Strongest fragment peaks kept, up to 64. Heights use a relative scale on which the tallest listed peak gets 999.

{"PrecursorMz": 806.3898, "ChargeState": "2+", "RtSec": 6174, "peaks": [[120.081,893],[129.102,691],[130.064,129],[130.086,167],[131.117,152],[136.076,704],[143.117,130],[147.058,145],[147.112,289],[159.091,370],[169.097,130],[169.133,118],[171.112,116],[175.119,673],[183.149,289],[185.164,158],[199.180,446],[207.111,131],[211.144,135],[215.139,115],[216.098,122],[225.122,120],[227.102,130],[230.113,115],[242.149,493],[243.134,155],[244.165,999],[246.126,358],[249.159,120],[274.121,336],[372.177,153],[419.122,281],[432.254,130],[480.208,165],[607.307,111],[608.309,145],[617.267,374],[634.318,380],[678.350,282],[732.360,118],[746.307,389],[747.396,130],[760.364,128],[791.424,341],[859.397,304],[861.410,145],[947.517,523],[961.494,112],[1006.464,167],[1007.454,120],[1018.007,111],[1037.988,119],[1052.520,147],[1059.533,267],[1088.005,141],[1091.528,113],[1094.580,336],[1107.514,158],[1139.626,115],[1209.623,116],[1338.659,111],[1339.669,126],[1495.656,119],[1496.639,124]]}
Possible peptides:
- VC[Propionamide]EDFGVIATFDPK | 99%
Modified residues: propionamide on C2
Molecular formula: C73H110N16O23S
Calculated mass: 1610.7650 Da
Mass error: +0.0 ppm
Share of listed intensity explained: 39%
Cleavages seen: 9 of 13
Measured neutral mass: 1610.765 Da
Annotated peaks: immonium F (120.081); y1-H2O (129.102); y1-NH3 (130.086); y1 (147.112); y2 (244.165); a2 (246.126); b2 (274.121); int(C[Propionamide]ED) (419.122); y5 (607.307); y6 (678.350); y7 (791.424); y9 (947.517); y10 (1094.580); y11 (1209.623); y12 (1338.659); y12 13C (1339.669); y13-NH3 (1495.656)

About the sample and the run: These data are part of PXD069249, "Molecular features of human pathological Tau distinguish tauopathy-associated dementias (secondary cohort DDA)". Species: Homo sapiens. Sample conditions: material: brain tissue, Brodmann area 39; extract: sarkosyl-insoluble fraction; clinical group: corticobasal degeneration. Digestion: trypsin. Instrument: Q Exactive HF; fragmentation: HCD.